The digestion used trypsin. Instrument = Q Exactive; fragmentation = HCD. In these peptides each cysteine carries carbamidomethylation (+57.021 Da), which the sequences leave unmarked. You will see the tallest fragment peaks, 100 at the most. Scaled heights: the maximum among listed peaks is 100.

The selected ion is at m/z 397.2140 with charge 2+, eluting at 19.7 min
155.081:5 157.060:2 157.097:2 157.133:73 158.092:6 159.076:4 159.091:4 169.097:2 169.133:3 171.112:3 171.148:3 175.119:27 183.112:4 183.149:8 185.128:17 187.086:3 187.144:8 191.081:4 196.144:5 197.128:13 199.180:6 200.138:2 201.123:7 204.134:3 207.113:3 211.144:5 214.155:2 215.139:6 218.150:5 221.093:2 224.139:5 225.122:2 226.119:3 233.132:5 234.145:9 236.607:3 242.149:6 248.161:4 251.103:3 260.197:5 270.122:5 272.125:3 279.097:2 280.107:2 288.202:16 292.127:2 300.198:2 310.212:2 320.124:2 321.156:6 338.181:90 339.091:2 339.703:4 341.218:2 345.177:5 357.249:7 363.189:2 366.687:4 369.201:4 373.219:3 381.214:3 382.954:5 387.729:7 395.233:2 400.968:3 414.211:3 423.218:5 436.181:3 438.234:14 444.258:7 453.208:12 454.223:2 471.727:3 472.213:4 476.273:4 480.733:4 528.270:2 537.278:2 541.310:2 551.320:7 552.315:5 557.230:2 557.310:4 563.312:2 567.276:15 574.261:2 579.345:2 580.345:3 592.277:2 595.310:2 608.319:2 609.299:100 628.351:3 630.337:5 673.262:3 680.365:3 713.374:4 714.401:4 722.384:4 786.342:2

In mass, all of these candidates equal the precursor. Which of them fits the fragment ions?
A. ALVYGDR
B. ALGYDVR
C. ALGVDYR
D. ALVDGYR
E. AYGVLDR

Answer: C (ALGVDYR).

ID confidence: 0.99
Identified fragments:
* 157.097 = int GV
* 157.133 = a2
* 158.092 = y1-NH3
* 171.112 = int LG
* 175.119 = y1
* 185.128 = b2
* 214.155 = a3
* 224.139 = b3-H2O
* 242.149 = b3
* 251.103 = int DY-CO
* 272.125 = int GVD
* 279.097 = int DY
* 321.156 = y2-NH3
* 338.181 = y2
* 341.218 = b4
* 436.181 = y3-NH3
* 438.234 = b5-H2O
* 453.208 = y3
* 592.277 = y5-NH3
* 609.299 = y5
* 722.384 = y6